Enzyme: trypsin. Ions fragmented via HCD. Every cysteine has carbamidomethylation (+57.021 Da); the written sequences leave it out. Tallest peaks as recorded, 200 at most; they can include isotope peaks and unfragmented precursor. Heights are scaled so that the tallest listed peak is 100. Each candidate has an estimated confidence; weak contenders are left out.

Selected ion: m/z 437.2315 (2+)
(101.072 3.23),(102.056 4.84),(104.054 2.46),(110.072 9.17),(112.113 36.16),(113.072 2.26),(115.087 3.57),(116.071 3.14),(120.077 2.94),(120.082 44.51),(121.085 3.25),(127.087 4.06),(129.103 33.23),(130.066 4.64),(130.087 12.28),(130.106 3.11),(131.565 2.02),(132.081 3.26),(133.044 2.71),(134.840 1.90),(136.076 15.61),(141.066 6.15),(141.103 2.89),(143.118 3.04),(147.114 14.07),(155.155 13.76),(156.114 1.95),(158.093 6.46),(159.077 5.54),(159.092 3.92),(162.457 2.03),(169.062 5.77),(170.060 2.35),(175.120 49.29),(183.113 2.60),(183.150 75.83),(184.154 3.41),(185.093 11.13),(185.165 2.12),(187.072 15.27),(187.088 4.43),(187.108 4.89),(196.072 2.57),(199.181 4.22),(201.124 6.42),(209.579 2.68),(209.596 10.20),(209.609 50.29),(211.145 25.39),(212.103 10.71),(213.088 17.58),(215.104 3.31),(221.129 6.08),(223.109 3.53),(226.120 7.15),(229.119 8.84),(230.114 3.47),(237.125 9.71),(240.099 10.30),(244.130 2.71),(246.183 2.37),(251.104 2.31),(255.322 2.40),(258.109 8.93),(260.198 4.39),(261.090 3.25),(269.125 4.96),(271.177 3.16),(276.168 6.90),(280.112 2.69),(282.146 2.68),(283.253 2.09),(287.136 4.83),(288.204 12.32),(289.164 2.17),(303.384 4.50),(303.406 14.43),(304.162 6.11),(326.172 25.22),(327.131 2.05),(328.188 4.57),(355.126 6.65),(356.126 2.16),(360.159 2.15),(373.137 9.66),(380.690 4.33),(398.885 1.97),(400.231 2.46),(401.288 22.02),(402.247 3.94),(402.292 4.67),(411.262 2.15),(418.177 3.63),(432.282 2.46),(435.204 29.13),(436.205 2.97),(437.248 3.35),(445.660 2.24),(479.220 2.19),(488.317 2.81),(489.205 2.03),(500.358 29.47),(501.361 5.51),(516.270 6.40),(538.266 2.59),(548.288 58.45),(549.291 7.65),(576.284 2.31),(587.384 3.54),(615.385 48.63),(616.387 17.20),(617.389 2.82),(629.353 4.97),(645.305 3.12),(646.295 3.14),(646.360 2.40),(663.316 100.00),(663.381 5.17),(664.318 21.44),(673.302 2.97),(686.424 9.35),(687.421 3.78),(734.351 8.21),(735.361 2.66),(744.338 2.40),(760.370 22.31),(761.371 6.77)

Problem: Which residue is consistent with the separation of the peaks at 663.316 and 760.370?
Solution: It works out to 97.054, which fits proline (P) (residue mass 97.053).

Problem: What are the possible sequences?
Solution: LPDMIER (confidence 85%); LPDIMER (confidence 10%)

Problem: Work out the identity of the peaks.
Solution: 102.056 is Imm-E | 104.054 is Imm-M | 158.093 is y1-NH3 | 175.120 is y1 | 183.150 is a2 | 184.154 is a2 isotope | 211.145 is b2 | 287.136 is y2-NH3 | 304.162 is y2 | 326.172 is b3 | 360.159 is internal DMI | 380.690 is y6^2+ | 489.205 is internal DMIE | 548.288 is y4 | 549.291 is y4 isotope | 645.305 is y5-H2O | 646.295 is y5-NH3 | 663.316 is y5 | 664.318 is y5 isotope | 760.370 is y6 | 761.371 is y6 isotope

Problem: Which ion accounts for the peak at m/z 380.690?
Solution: mz=380.690; ion=y6^2+; description=the last 6 residues (PDMIER), charge 2+

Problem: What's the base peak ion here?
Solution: The peak at m/z 663.316 is assigned to y5, which represents the last 5 residues (DMIER), charge 1+.

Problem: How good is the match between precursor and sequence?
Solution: The calculated m/z is 437.2286, so the error is +6.7 ppm.

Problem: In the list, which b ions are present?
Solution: b2 and b3.